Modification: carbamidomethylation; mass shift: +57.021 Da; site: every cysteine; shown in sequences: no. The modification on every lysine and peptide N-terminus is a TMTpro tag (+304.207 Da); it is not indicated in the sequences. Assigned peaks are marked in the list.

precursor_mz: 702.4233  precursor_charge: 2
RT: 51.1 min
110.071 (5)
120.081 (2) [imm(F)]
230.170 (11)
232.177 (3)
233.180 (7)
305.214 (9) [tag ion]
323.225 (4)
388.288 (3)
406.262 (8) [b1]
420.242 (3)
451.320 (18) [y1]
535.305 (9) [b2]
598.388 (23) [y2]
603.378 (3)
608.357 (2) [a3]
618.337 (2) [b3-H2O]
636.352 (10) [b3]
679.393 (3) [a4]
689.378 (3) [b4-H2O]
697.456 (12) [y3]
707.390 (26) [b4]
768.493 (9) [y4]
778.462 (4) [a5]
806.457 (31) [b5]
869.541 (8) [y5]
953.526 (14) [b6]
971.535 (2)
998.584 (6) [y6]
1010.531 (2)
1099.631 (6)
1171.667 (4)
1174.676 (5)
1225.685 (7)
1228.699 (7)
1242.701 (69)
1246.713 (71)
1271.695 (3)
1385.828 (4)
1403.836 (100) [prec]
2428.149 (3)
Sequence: TETAVFK 99%
Modified residues: only the fixed ones; Calculated monoisotopic mass: 1402.8317 Da; Error: +0.2 ppm; Intensity explained: 57%; Bonds covered: 6 of 6; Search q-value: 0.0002; Observed mass: 1402.832 Da; Order taken from the database: none

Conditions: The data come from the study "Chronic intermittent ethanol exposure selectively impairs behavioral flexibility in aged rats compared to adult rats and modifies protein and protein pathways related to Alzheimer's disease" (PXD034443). Sampled organism(s): Rattus norvegicus. Sample conditions: material: hippocampus; time: aged (70 weeks old at start); tmt mix: ethanol gavage and water gavage rats; fraction: 17. Digested with trypsin. Instrument used: Q Exactive HF.